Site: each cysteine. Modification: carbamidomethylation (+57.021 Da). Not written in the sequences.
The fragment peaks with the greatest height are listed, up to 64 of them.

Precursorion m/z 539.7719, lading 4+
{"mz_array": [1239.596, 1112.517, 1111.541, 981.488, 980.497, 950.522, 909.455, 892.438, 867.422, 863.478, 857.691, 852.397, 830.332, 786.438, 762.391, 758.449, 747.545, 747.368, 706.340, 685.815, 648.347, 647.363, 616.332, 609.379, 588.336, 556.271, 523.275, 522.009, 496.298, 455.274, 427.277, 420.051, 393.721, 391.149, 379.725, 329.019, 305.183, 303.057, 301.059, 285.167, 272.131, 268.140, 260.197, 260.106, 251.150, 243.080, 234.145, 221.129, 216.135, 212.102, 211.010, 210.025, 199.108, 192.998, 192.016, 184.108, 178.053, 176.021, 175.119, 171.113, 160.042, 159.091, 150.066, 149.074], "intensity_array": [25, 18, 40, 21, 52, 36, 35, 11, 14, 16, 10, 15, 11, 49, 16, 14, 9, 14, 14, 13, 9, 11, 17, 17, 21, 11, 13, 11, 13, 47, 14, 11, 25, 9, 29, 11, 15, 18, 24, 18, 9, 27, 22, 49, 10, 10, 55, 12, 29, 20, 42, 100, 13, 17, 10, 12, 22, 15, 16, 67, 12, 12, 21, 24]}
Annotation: 171.11 -> b2 | 234.15 -> y2 | 980.50 -> y8 | 786.44 -> b7 | 455.27 -> b4 | 1111.54 -> y9 | 909.46 -> y7 | 216.14 -> y2-H2O | 1239.60 -> y10 | 393.72 -> b7²⁺ | 762.39 -> y6 | 305.18 -> y3 | 427.28 -> a4 | 523.28 -> b9²⁺ | 685.82 -> y11²⁺ | 159.09 -> immonium W | 647.36 -> y5 | 556.27 -> y9²⁺ | 892.44 -> y7-NH3 | 391.15 -> internal MQM
Shortlist:
* GIQRPPHMQMAFDRWASK, probability 0.99
Calculated mass: 2155.0568 Da; Explained intensity: 39%; Bonds covered: 11 of 17; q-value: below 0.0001; Neutral mass: 2155.058 Da; Residues the ladder does not order: G1-I2, Q3-R4, P5-H7, R14-W15, S17-K18

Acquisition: Species listed for the study: Leishmania tarentolae and Trypanosoma cruzi cruzi. Protease: trypsin. Instrument = Q Exactive; fragmentation = HCD.